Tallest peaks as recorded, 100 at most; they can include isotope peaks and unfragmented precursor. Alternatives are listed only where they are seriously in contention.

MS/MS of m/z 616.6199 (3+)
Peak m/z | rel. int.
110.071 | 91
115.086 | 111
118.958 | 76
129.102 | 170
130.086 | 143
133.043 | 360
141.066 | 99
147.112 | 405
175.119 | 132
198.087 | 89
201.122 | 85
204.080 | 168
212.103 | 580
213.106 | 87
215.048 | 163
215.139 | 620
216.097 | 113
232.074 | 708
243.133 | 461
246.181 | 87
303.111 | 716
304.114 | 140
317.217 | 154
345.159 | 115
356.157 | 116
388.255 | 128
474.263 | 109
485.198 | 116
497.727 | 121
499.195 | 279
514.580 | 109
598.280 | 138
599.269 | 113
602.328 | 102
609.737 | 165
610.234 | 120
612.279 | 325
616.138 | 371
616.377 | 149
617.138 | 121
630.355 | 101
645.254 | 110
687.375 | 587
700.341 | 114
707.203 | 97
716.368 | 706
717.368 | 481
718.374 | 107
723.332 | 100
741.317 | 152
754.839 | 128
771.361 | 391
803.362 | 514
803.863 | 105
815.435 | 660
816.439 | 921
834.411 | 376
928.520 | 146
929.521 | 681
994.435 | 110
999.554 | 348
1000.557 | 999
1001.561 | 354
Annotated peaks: 129.102 is y1-18, 130.086 is y1-17, 133.043 is C(cam) immonium, 147.112 is y1, 215.139 is a2, 243.133 is b2, 246.181 is y2, 317.217 is y3, 388.255 is y4, 497.727 is y9^2, 499.195 is int PPGC[Carbamidomethyl]S, 612.279 is int PPGC[Carbamidomethyl]SL, 630.355 is y6, 687.375 is y7, 741.317 is b7, 754.839 is y14^2, 771.361 is y15-64^2, 803.362 is y15^2, 803.863 is y15^2 M+1, 834.411 is y8, 994.435 is y9
Matches:
1) IEPPGC[Carbamidomethyl]SLC[Carbamidomethyl]M[Oxidation]GNQAAVK - 0.99
Modified residues: carbamidomethylation on C6, carbamidomethylation on C9 and oxidation on M10
Monoisotopic mass: 1846.8376 Da
Precursor mass error: +0.2 ppm
Cleavages seen: 11 of 16
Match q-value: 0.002
Likely co-fragmented peptide: AC[Carbamidomethyl]ALVNQELGR/2 at m/z 615.82, with 175.119 is y1, 232.074 is b2, 303.111 is b3, 474.263 is y4, 602.328 is y5, 716.368 is y6, 815.435 is y7, 928.520 is y8, 999.554 is y9

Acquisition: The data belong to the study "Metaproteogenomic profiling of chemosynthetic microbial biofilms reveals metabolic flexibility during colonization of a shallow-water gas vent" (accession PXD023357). The sample: organism: microbial mat metagenome (Epsilon- and Gammaproteobacteria); material: filamentous microbial biofilm; setting: shallow-water marine gas vent, about 3 m depth; extract: total protein, Laemmli buffer and urea, in-gel trypsin digest; method: label-free nanoLC-MS/MS, C18, Q Exactive HF, data-dependent acquisition. Protease: trypsin.